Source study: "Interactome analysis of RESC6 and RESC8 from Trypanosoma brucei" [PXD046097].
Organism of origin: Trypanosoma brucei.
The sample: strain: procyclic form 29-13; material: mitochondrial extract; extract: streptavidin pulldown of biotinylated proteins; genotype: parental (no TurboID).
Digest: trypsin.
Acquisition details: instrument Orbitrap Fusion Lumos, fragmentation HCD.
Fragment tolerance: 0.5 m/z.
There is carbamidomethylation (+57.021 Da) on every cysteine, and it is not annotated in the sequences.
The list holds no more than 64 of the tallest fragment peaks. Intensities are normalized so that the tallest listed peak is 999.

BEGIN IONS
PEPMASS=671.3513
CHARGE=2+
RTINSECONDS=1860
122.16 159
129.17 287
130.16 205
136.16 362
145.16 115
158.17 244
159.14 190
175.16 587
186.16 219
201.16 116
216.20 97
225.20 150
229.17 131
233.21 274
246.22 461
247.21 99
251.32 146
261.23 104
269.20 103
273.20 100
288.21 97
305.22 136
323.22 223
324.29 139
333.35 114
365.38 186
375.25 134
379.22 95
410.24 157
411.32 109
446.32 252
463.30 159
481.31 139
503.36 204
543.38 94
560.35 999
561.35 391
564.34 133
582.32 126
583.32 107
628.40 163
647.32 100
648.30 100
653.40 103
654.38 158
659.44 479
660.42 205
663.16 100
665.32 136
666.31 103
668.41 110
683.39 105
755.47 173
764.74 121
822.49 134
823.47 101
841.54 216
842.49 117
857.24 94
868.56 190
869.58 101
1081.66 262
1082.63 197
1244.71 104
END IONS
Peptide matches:
#1 PYGGVLSHEQVR (confidence 0.99)
Modified residues: none
Molecular formula: C59H92N18O18
Calculated mass: 1340.6837 Da
Precursor mass error: +3.2 ppm
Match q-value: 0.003
Residues the ladder does not order: H8-V11
Identified fragments: 175.16 = y1; 136.16 = Y immonium; 233.21 = a2; 1081.66 = y10; 446.32 = a5; 158.17 = y1-NH3; 1082.63 = y10 iso1; 868.56 = y7; 755.47 = y6; 375.25 = b4; 668.41 = y5; 1244.71 = y11; 261.23 = b2; 869.58 = y7 iso1